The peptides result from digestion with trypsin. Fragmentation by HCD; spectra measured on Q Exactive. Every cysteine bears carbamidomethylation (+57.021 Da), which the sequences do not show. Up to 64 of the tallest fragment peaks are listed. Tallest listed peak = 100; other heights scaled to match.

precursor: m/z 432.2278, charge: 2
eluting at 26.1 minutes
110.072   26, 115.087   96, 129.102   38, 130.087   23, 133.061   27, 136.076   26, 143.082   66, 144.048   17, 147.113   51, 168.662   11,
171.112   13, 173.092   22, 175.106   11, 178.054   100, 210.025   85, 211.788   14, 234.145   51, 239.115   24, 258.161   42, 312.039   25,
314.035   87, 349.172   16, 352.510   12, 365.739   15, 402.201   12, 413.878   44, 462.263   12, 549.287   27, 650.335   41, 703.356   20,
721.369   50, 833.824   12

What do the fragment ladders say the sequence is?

Precursor neutral mass is 862.441 Da (m/z 432.2278, charge state 2+).

y ladder (C-terminus first), start = water + proton (19.018):
y1 147.113: +128.095 = K
y2 234.145: +87.032 = S
y3 349.172: +115.027 = tentatively D
y5 549.287: +200.115 = a mass that would fit L/I + S, or T + V
y6 650.335: +101.048 = T
y7 721.369: +71.034 = A
Spacing between the final y ion and MH+: 142.08 = tentatively A + A

b ions in order from the N-terminus, measured from a proton (1.007):
b2 143.082: +142.075 = tentatively A + A
b? 402.201: +259.119 = a mass that would fit C(+57.02) + V, or K + M, or M + Q

The complement of y 549.287 lies 87.03 from b 402.201: S
The complement of y 349.172 lies 113.08 from b 402.201: L/I

Reading, N- to C-terminus: [142.075]ATSL[115.027]SK (unresolved stretches are given as masses). L stands for leucine or isoleucine, which have the same mass.

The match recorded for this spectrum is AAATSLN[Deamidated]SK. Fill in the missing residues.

142.075 Da is AA, whose residues add up to 142.074.
115.027 Da is N[Deamidated], whose residues add up to 115.027.
Calculated mass 862.440 Da; observed 862.441 Da.

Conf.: 99%
Explained peaks: 115.087 (a2); 129.102 (y1-H2O); 130.087 (y1-NH3); 143.082 (b2); 147.113 (y1); 173.092 (internal AT); 234.145 (y2); 349.172 (y3); 402.201 (b5); 549.287 (y5); 650.335 (y6); 703.356 (y7-H2O); 721.369 (y7)